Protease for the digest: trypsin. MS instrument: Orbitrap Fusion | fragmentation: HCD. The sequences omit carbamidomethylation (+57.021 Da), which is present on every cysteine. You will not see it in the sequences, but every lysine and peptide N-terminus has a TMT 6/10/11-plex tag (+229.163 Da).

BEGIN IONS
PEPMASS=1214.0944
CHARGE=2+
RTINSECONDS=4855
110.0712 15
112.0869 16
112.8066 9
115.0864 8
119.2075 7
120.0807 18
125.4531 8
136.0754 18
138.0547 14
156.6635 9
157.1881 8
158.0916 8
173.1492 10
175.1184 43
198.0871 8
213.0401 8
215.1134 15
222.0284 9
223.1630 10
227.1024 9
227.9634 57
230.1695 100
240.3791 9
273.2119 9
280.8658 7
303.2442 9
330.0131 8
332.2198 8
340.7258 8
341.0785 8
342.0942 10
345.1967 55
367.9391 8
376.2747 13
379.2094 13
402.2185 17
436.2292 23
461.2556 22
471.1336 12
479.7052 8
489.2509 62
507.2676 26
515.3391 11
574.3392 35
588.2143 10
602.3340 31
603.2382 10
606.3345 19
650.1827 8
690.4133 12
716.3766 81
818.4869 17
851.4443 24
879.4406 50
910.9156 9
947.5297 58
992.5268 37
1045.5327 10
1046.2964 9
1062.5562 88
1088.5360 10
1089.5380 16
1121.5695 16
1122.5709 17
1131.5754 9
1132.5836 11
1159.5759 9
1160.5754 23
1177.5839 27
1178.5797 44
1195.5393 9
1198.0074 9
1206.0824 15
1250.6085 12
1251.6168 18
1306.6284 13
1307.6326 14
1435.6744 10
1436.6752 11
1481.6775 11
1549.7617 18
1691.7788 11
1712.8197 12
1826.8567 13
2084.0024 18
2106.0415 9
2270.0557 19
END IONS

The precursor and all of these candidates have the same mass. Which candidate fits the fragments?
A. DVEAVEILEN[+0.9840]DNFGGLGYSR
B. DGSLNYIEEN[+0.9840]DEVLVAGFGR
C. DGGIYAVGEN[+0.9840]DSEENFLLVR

DGSLNYIEEN[+0.9840]DEVLVAGFGR, labeled B.

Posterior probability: 0.99
Fragment ions:
tag ion: 230.1695
y10: 1062.5562
b5: 716.3766
b3: 489.2509
y9: 947.5297
b1: 345.1967
b6: 879.4406
y1: 175.1184
b7: 992.5268
a4: 574.3392
b4: 602.3340
y11: 1177.5839
y5: 507.2676
a6: 851.4443
y4: 436.2292
a3: 461.2556
y6: 606.3345
immonium Y: 136.0754
b9 iso1: 1251.6168
immonium F: 120.0807
y8: 818.4869
b2: 402.2185
b8 iso1: 1122.5709
immonium R-NH3: 112.0869
b8: 1121.5695
y2-NH3: 215.1134
y12 iso1: 1307.6326
y12: 1306.6284
y3: 379.2094
b9: 1250.6085
y13 iso1: 1436.6752
y10-NH3: 1045.5327
y13: 1435.6744
y11-H2O: 1159.5759
y1-NH3: 158.0916